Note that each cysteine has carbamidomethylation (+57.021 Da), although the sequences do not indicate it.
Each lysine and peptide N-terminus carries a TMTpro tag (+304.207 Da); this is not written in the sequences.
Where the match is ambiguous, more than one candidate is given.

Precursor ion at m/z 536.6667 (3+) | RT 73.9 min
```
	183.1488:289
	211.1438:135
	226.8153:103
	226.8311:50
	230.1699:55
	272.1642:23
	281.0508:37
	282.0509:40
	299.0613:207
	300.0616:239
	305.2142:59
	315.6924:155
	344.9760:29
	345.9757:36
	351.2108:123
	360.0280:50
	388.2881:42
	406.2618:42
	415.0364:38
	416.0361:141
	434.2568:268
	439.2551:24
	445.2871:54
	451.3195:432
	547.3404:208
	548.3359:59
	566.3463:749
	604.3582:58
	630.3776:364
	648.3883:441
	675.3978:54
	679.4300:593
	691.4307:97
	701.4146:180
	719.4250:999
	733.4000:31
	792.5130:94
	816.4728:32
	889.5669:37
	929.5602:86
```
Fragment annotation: y1 451.3195 | y2 566.3463 | y3 679.4300 | y4 792.5130 | y5 889.5669 | y5++ 445.2871 | b1 434.2568 | b2 547.3404 | b3 648.3883 | b4 719.4250 | b5 816.4728 | b6 929.5602 | y2-H2O 548.3359 | b3-H2O 630.3776 | b4-H2O 701.4146 | a1 406.2618 | a4 691.4307 | int. PI-CO 183.1488 | int. PI 211.1438 | int. PILD 439.2551 | cleaved tag 305.2142
Top hit: ELTAPILDK
Confidence: confident
Modifications: only the fixed ones
Calculated mass: 1606.9791 Da
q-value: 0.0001
Observed mass: 1606.978 Da
Order not shown by the fragments: none

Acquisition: The sample is from Bdellovibrio bacteriovorus HD100. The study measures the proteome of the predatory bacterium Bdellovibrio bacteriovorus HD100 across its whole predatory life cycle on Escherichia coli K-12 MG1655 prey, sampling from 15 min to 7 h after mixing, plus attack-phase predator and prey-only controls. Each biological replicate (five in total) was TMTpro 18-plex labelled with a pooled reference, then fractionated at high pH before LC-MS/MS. For digestion, trypsin was used. Mass spectrometer used: Orbitrap Fusion Lumos.